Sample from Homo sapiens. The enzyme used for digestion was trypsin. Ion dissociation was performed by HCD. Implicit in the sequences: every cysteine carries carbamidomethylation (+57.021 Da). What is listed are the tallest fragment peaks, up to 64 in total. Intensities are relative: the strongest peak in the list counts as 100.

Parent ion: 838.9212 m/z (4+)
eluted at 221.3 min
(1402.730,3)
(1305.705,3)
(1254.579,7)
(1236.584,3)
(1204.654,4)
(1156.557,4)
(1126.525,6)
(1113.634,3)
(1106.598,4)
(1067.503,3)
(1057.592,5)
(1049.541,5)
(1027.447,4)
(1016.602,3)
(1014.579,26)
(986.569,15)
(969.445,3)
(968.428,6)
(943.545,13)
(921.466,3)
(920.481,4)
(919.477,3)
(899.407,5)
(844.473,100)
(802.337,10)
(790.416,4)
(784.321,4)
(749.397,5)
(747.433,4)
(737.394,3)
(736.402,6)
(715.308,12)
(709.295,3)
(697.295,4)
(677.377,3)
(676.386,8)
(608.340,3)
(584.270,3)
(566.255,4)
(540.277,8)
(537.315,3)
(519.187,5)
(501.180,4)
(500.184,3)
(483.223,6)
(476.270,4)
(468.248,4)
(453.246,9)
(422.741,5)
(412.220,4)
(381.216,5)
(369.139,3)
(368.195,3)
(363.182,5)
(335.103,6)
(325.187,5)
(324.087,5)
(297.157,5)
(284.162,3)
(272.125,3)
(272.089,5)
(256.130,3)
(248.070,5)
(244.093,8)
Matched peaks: [(248.070, "b(2)"), (256.130, "int. PAS"), (272.125, "int. SPS"), (284.162, "int. SPV"), (297.157, "int. PQA"), (325.187, "int. PQV"), (335.103, "b(3)"), (363.182, "y(3)"), (368.195, "int. PQAA"), (381.216, "int. PSPV"), (412.220, "int. VSPQ"), (422.741, "y(8)(2+)"), (453.246, "int. PQVQ"), (468.248, "int. PSPVS"), (476.270, "y(4)"), (483.223, "int. PQAAD"), (501.180, "b(5)-H2O"), (519.187, "b(5)"), (584.270, "int. PQAADT"), (608.340, "int. PVSPQV"), (676.386, "y(6)"), (697.295, "b(7)-H2O"), (715.308, "b(7)"), (747.433, "y(7)"), (749.397, "y(15)-H2O(2+)"), (784.321, "b(8)-H2O"), (802.337, "b(8)"), (844.473, "y(8)"), (899.407, "b(9)"), (943.545, "y(9)"), (1014.579, "y(10)"), (1027.447, "b(10)"), (1113.634, "y(11)"), (1126.525, "b(11)"), (1236.584, "b(12)-H2O"), (1254.579, "b(12)"), (1402.730, "y(14)")]
Peptide call: SCSPSPVSPQVQPQAADTISDSVAVPASLLGMR (prob. 0.99)
Modifications: only the fixed ones
Monoisotopic mass: 3351.6439 Da
Explained intensity: 72%
Species: Homo sapiens
Order not fixed by the main ion series: S1-C2, P4-S5, P6-V7, P13-I19, S20-S22, S28-L29, G31-R33